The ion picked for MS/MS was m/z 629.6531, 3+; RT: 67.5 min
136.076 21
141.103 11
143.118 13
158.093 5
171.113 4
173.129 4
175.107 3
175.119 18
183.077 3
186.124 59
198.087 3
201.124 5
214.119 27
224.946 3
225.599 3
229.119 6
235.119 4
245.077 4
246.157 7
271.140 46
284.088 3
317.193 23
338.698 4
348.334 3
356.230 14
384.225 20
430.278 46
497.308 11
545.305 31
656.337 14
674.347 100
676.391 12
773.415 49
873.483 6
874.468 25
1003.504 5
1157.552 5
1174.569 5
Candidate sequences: {"[Carbamidomethyl]-GVGIISEGNETVEDIAAR": 0.75}
Peak identities: internal-GI-CO = 143.118, y1-NH3 = 158.093, internal-GI = 171.113, internal-IS-CO = 173.129, y1 = 175.119, a2 = 186.124, internal-IS = 201.124, b2 = 214.119, internal-VE = 229.119, internal-ED = 245.077, y2 = 246.157, b3 = 271.140, y3 = 317.193, a4 = 356.230, b4 = 384.225, y4 = 430.278, b5 = 497.308, y5 = 545.305, y6-H2O = 656.337, y6 = 674.347, y7 = 773.415, y8 = 874.468, y9 = 1003.504, y11-NH3 = 1157.552, y11 = 1174.569

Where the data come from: Organism(s): Mus musculus. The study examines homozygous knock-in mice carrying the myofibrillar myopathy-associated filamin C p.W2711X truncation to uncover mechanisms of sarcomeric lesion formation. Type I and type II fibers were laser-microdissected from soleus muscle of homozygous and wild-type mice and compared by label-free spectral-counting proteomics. Sample conditions: material: soleus muscle fiber sarcoplasm, laser-microdissected; extract: tryptic digest. Digestion: trypsin. Instrument of acquisition: Q Exactive.